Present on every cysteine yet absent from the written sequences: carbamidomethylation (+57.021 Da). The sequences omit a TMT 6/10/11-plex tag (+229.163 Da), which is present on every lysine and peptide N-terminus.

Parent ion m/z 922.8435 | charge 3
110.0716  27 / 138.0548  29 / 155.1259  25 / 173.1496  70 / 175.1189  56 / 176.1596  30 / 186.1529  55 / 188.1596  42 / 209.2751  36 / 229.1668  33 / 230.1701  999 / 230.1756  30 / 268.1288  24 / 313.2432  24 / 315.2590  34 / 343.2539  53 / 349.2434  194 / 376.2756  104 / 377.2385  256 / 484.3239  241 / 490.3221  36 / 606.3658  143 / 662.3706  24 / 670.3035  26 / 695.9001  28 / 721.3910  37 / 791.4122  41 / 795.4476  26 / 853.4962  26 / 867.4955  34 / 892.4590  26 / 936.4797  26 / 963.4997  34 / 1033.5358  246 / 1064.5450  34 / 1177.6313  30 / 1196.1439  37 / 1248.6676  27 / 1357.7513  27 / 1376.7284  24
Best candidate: FPSTETATLAQKPSQDTEK
Probability: 99%
Runners-up: none
PTMs: only the fixed ones | Elemental formula: C113[13C]12H203N26[15N]3O40 | Theoretical neutral mass: 2765.5056 Da | Precursor mass error: +1.1 ppm | Matched intensity: 71% | Bonds covered: 14 of 18 | Order not fixed by the main ion series: P2-T4, S14-Q15, T17-E18
Peak assignments:
* 376.2756 = y1 +K
* 606.3658 = y3 +TE
* 721.3910 = y4 +D
* 936.4797 = y6 +SQ
* 1033.5358 = y7 +P
* 695.9001 = y8²⁺ +K
* 795.4476 = y10²⁺ +AQ
* 377.2385 = b1 +F
* 662.3706 = b4 +PST
* 791.4122 = b5 +E
* 892.4590 = b6 +T
* 963.4997 = b7 +A
* 1064.5450 = b8 +T
* 1177.6313 = b9 +L
* 1248.6676 = b10 +A
* 1376.7284 = b11 +Q
* 867.4955 = b12²⁺ +K
* 349.2434 = a1
* 230.1701 = cleaved tag

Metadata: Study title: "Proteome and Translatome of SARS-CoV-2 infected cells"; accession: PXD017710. The sample was sourced from Homo sapiens. The sample: run type: fraction series; material: cells; fraction: 5. Proteolysis was carried out with trypsin. Fragment spectra were generated by HCD and measured on Q Exactive HF.